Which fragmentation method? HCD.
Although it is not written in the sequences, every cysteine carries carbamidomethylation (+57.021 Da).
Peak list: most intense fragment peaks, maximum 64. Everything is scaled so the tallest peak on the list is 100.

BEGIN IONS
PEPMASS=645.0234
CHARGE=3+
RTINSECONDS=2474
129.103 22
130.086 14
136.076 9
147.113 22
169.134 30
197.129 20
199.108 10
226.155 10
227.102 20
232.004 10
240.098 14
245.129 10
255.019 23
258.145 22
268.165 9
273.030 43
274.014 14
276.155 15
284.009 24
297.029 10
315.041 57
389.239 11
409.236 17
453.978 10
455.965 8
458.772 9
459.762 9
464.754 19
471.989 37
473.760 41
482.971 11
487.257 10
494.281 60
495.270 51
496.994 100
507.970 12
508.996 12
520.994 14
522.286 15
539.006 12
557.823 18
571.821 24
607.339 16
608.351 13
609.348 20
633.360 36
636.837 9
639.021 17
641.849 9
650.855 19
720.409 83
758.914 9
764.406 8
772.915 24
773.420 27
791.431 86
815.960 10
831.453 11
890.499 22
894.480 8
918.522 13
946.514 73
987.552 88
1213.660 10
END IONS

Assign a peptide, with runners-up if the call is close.
1) (-17.03)-QQVRPKPEPVASPFLEK	99%

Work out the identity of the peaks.
147.113 is y1, 276.155 is y2, 389.239 is y3, 633.360 is y5, 791.431 is y7, 890.499 is y8, 987.552 is y9, 494.281 is y9^2, 240.098 is b2, 495.270 is b4, 720.409 is b6, 409.236 is b7^2, 946.514 is b8, 473.760 is b8^2, 522.286 is b9^2, 571.821 is b10^2, 1213.660 is b11, 607.339 is b11^2, 650.855 is b12^2, 772.915 is b14^2, 129.103 is y1-H2O, 130.086 is y1-NH3, 258.145 is y2-H2O, 773.420 is y7-H2O, 464.754 is b8-H2O^2, 641.849 is b12-H2O^2, 764.406 is b14-NH3^2, 918.522 is a8, 639.021 is precursor-H2O^3, 169.134 is int PV-CO, 197.129 is int PV, 199.108 is int PE-CO, 226.155 is int PK, 227.102 is int PE, 245.129 is int PF, 268.165 is int PVA, 487.257 is int PFLE

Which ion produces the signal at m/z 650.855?
Ion: b12^2. m/z: 650.855. Corresponds to the first 12 residues (QQVRPKPEPVAS), charge 2+.